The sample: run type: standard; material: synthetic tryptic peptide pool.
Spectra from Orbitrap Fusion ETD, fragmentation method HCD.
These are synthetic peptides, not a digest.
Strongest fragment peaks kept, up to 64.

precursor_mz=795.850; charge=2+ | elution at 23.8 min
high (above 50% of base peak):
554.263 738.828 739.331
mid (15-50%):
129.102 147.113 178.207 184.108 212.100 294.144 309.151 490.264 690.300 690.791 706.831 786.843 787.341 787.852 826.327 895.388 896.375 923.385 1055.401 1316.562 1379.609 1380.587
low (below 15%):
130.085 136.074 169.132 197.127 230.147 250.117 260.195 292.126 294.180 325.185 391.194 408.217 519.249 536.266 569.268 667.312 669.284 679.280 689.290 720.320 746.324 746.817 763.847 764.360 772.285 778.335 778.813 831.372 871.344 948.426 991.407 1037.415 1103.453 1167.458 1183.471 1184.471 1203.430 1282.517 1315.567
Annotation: 147.113 (y1 +K); 294.144 (y2 +M[Oxidation]); 554.263 (y4 +PY); 669.284 (y5 +D); 895.388 (y7 +PE); 1055.401 (y8 +C[Carbamidomethyl]); 1183.471 (y9 +Q); 1282.517 (y10 +V); 1379.609 (y11 +P); 690.300 (y11++); 738.828 (y12++ +P); 212.100 (b2 +NP); 309.151 (b3 +P); 408.217 (b4 +V); 536.266 (b5 +Q); 1037.415 (b9); 129.102 (y1-H2O); 130.085 (y1-NH3); 230.147 (y2-CH4SO); 490.264 (y4-CH4SO); 831.372 (y7-CH4SO); 991.407 (y8-CH4SO); 1315.567 (y11-CH4SO); 706.831 (y12-CH4SO++); 292.126 (b3-NH3); 391.194 (b4-NH3); 519.249 (b5-NH3); 679.280 (b6-NH3); 1380.587 (b12-CH4SO); 184.108 (a2); 763.847 (precursor-CH4SO++); 786.843 (precursor-H2O++); 787.341 (precursor-NH3++); 169.132 (internal-PV-CO); 197.127 (internal-PV); 294.180 (internal-PPV); 325.185 (internal-PVQ); 136.074 (imm. Y); 690.791 (y11++ iso1); 739.331 (y12++ iso1); 764.360 (precursor-CH4SO++ iso1); 787.852 (precursor-NH3++ iso1); 1184.471 (y9 iso1); 1316.562 (y11-CH4SO iso1)
Peptide matches: {"NPPVQC[Carbamidomethyl]PEDPYM[Oxidation]K": "99%"}
Monoisotopic mass: 1589.6854 Da
Matched intensity: 79%
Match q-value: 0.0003